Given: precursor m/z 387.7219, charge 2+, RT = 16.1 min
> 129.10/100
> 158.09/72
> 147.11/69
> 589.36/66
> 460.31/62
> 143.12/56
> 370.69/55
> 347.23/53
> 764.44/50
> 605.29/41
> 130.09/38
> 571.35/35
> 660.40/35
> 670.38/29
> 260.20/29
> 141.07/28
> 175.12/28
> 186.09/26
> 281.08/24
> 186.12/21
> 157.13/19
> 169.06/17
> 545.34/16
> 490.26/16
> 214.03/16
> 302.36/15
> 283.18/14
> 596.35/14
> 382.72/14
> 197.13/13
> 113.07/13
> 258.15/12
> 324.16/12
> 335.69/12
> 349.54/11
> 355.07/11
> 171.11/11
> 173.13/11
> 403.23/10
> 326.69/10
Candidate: NAELSIK (high)
Precursor mass error: +1.2 ppm
Explained intensity: 51%
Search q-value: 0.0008
Residues whose order the peaks leave open: none
Marked peaks:
> 129.10/100 = y1-H2O
> 158.09/72 = a2
> 147.11/69 = y1
> 589.36/66 = y5
> 460.31/62 = y4
> 143.12/56 = ?
> 370.69/55 = ?
> 347.23/53 = y3
> 764.44/50 = ?
> 605.29/41 = ?
> 130.09/38 = y1-NH3
> 571.35/35 = y5-H2O
> 660.40/35 = y6
> 670.38/29 = ?
> 260.20/29 = y2
> 141.07/28 = ?
> 175.12/28 = ?
> 186.09/26 = b2
> 281.08/24 = ?
> 186.12/21 = ?
> 157.13/19 = ?
> 169.06/17 = b2-NH3
> 545.34/16 = ?
> 490.26/16 = ?
> 214.03/16 = ?
> 302.36/15 = ?
> 283.18/14 = ?
> 596.35/14 = ?
> 382.72/14 = ?
> 197.13/13 = ?
> 113.07/13 = ?
> 258.15/12 = ?
> 324.16/12 = ?
> 335.69/12 = ?
> 349.54/11 = ?
> 355.07/11 = ?
> 171.11/11 = ?
> 173.13/11 = ?
> 403.23/10 = ?
> 326.69/10 = ?

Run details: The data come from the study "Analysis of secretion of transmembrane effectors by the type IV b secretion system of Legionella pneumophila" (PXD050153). Derived from Legionella pneumophila. Enzyme used for proteolysis: trypsin. Instrument = Q Exactive; fragmentation = HCD.